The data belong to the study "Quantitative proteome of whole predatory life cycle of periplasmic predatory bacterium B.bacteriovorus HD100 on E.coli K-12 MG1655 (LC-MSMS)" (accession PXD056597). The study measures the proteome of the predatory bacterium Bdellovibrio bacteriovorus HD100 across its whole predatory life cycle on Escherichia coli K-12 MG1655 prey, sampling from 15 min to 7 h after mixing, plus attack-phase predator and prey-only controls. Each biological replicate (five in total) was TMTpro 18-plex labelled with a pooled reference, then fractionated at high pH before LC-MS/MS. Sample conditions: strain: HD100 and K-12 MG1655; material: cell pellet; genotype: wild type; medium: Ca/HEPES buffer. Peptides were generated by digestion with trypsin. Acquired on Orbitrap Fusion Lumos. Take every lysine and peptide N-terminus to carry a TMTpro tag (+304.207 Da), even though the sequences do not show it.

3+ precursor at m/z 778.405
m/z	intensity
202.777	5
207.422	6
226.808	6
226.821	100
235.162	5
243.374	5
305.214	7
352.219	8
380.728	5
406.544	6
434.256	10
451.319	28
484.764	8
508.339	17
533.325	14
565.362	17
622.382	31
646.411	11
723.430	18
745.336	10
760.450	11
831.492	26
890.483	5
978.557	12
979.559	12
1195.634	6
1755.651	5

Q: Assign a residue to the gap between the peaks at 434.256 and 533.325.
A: Taking the difference yields 99.069, in agreement with valine (V), residue mass 99.068.

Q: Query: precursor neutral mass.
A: The m/z less the proton mass (1.00728), all multiplied by 3, is 2332.193 Da.

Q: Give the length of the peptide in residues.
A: The peptide is 18 residues long.

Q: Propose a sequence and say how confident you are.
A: EVIGGAFSEDGPM[+15.9949]TGGGK
Assignment confidence: 99%
Close rivals: none

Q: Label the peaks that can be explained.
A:
cleaved tag: 305.214
b1: 434.256
y1: 451.319
y2: 508.339
b2: 533.325
y3: 565.362
y4: 622.382
b3: 646.411
y5: 723.430
b5: 760.450
b6: 831.492
b7: 978.557
b7 isotope: 979.559

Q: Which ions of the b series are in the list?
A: b1, b2, b3, b5, b6 and b7.